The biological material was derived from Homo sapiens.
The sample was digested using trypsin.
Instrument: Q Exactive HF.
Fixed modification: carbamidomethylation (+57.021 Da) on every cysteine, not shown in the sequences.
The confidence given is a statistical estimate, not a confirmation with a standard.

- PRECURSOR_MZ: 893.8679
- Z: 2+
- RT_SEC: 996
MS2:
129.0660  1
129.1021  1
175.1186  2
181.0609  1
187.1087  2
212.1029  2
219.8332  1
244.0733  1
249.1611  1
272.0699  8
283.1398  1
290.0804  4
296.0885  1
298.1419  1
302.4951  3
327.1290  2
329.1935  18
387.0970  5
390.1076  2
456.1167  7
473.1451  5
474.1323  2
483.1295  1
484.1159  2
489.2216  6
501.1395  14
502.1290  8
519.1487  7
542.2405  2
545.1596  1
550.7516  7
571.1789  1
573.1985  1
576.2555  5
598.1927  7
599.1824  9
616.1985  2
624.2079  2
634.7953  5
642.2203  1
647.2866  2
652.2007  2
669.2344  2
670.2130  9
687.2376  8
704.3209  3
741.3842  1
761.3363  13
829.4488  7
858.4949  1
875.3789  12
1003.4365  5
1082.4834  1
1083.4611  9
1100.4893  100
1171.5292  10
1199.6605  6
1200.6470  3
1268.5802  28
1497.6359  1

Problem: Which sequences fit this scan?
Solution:
* ECDNPAPQNGGASCPGR (99%)

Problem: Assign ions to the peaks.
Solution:
| m/z | ion |
|---|---|
| 129.0660 | int GA |
| 175.1186 | y1 |
| 212.1029 | int NP |
| 272.0699 | b2-H2O |
| 283.1398 | int NPA |
| 290.0804 | b2 |
| 327.1290 | int DNP |
| 329.1935 | y3 |
| 387.0970 | b3-H2O |
| 390.1076 | int CDN |
| 489.2216 | y4 |
| 501.1395 | b4-H2O |
| 502.1290 | b4-NH3 |
| 519.1487 | b4 |
| 542.2405 | y11-NH3²⁺ |
| 550.7516 | y11²⁺ |
| 576.2555 | y5 |
| 598.1927 | b5-H2O |
| 599.1824 | b5-NH3 |
| 616.1985 | b5 |
| 634.7953 | y13²⁺ |
| 647.2866 | y6 |
| 669.2344 | b6-H2O |
| 670.2130 | b6-NH3 |
| 687.2376 | b6 |
| 704.3209 | y7 |
| 761.3363 | y8 |
| 875.3789 | y9 |
| 1003.4365 | y10 |
| 1082.4834 | y11-H2O |
| 1083.4611 | y11-NH3 |
| 1100.4893 | y11 |
| 1171.5292 | y12 |
| 1268.5802 | y13 |
| 1497.6359 | y15 |